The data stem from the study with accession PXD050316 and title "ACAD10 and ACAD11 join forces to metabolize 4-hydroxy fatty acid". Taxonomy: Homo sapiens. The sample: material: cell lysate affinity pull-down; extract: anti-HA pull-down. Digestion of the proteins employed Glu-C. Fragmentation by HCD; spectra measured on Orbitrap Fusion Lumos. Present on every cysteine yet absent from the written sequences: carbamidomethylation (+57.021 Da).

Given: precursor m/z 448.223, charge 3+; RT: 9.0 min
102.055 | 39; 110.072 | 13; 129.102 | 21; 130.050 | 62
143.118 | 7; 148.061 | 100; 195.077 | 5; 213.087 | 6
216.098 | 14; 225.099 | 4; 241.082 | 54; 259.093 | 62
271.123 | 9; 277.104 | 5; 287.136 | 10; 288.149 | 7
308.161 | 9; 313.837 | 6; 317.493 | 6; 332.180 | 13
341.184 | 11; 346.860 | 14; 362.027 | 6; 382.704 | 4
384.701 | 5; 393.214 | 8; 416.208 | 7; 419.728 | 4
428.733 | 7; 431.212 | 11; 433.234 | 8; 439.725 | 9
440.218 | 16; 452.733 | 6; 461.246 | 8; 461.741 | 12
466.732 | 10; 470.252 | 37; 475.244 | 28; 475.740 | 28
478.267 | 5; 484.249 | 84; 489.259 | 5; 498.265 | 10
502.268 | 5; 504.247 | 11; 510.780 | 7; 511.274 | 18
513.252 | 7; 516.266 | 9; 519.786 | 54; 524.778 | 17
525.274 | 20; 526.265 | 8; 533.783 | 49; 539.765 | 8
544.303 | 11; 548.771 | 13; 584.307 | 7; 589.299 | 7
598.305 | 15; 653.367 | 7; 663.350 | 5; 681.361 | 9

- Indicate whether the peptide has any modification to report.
  No modification to report.

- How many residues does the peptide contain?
  Residue count: 11.

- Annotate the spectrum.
  y1 +E 148.061, y2 +E 277.104, b2 +MR 288.149, b3 +Q 416.208, b4 +K 544.303, b5 +H 681.361, b5++ 341.184, b6++ +S 384.701, b8++ +QA 484.249, b9++ +V 533.783, b10++ +E 598.305, y1-H2O 130.050, y2-H2O 259.093, b2-NH3 271.123, b5-H2O 663.350, b5-H2O++ 332.180, b7-H2O++ 439.725, b7-NH3++ 440.218, b8-H2O++ 475.244, b8-NH3++ 475.740, b9-H2O++ 524.778, b9-NH3++ 525.274, b10-H2O++ 589.299, a5 653.367, internal SQ 216.098, internal HS 225.099, internal SQA 287.136, Imm-E 102.055, Imm-H 110.072

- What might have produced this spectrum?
  MRQKHSQAVEE
Assignment confidence: very high, 99%